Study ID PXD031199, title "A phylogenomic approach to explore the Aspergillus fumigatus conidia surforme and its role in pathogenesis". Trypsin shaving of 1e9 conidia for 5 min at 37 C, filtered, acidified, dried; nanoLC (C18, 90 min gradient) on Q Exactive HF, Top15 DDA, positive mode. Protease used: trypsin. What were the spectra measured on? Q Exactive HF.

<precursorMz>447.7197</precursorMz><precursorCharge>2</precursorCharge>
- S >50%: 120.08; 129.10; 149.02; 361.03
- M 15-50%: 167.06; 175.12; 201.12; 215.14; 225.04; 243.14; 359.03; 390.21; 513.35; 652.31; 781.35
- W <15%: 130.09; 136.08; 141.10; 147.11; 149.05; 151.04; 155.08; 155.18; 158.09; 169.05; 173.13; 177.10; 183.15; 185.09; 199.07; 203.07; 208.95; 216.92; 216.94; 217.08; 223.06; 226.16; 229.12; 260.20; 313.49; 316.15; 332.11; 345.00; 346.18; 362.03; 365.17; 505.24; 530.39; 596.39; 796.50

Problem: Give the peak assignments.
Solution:
m/z 175.12: y1 +R
m/z 652.31: y5
m/z 781.35: y6 +E
m/z 243.14: b2 +IE
m/z 390.21: b3 +F
m/z 505.24: b4 +D
m/z 158.09: y1-NH3
m/z 215.14: a2
m/z 120.08: immonium F

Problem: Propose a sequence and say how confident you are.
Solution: IEFDTNR, probability 0.98

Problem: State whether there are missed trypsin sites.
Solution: Count: 0.

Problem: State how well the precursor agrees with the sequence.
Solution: The m/z calculates to 447.7194, so the error is +0.6 ppm.

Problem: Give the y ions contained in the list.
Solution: y1, y5 and y6.